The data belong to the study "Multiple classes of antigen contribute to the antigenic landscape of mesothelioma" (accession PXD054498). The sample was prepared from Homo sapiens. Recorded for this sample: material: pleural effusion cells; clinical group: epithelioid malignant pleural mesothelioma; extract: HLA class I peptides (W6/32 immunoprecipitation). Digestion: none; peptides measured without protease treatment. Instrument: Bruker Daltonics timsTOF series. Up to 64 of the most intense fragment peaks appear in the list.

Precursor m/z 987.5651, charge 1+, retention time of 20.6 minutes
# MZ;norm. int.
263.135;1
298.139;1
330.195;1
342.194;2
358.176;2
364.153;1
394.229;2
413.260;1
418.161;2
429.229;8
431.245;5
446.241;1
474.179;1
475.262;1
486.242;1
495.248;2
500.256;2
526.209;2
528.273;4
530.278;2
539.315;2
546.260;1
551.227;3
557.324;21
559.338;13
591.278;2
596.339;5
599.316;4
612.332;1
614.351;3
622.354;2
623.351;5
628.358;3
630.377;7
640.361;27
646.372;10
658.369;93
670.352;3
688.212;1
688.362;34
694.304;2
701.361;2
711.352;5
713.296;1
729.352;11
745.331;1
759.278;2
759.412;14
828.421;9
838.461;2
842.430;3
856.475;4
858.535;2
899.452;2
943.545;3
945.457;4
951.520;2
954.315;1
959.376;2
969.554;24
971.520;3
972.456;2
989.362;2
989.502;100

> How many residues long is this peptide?
Peptide length = 9 residues.

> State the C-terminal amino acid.
Leucine or isoleucine, symbol L/I.

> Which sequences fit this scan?
EVISKTPTL (prob. 0.99)

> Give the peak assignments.
y3 330.195; y4 431.245; y5 559.338; y6 646.372; y8 858.535; b3 342.194; b4 429.229; b5 557.324; b6 658.369; b8 856.475; y6-H2O 628.358; b5-H2O 539.315; b6-H2O 640.361; b8-H2O 838.461; a6 630.377; parent-H2O 969.554

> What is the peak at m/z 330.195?
That peak, m/z 330.195, is y3: the last 3 residues (PTL), charge 1+.